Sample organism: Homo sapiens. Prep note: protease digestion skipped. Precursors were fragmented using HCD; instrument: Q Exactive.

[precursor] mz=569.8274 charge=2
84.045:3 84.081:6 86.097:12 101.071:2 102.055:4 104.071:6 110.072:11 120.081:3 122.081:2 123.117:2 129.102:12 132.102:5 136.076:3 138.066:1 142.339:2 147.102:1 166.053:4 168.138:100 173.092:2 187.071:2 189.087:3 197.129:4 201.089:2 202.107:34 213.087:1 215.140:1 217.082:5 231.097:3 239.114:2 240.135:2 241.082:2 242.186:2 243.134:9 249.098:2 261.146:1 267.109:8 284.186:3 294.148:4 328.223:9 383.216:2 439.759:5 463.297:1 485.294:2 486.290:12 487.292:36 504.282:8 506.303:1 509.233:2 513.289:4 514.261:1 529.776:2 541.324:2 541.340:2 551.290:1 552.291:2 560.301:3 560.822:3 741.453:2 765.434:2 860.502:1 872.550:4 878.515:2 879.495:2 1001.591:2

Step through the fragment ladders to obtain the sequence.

Since the precursor at m/z 569.8274 has charge 2+, its neutral mass is 1137.640 Da.

y series | from C-terminus | start H2O + H+ (19.018):
y1 132.102: +113.084 = L/I
y2 261.146: +129.044 = E
y? 872.550: +611.404 = a gap that this step does not resolve
y? 1001.591: +129.041 = E
Difference between MH+ and the last y ion: 137.06 = H

b series, read from the N-terminus, beginning at a proton (1.007):
b2 267.109: +266.102 = a gap that may be E + H (this step gives no order)
b4 509.233: +242.124 = a gap that may be E + L/I, or K + N (this step gives no order)
b6 765.434: +256.201 = a gap consistent with K + K
b7 878.515: +113.081 = L/I
Last b ion to whole peptide (MH+, less water): 242.12 = a gap that may be E + L/I, or K + N (this step gives no order)

Combined: HE[242.124][256.201]LEL. These steps give only the mass of each gap. Read L as L or I.

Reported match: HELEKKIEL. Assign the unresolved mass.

- LE: calculated 242.127, observed 242.124
- KK: calculated 256.190, observed 256.201
Peptide mass: 1137.639 Da (calculated).

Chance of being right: 99%
Fragment ions:
- 84.045: imm. E-H2O
- 84.081: imm. K-NH3
- 86.097: imm. L/I
- 102.055: imm. E
- 110.072: imm. H
- 132.102: y1+
- 239.114: a2+
- 243.134: y2-H2O+
- 249.098: b2-H2O+
- 261.146: y2+
- 267.109: b2+
- 383.216: b6++
- 439.759: b7++
- 485.294: y4-NH3+
- 504.282: b8++
- 509.233: b4+
- 560.822: parent-H2O++
- 741.453: y6-H2O+
- 765.434: b6+
- 860.502: b7-H2O+
- 872.550: y7+
- 878.515: b7+
- 1001.591: y8+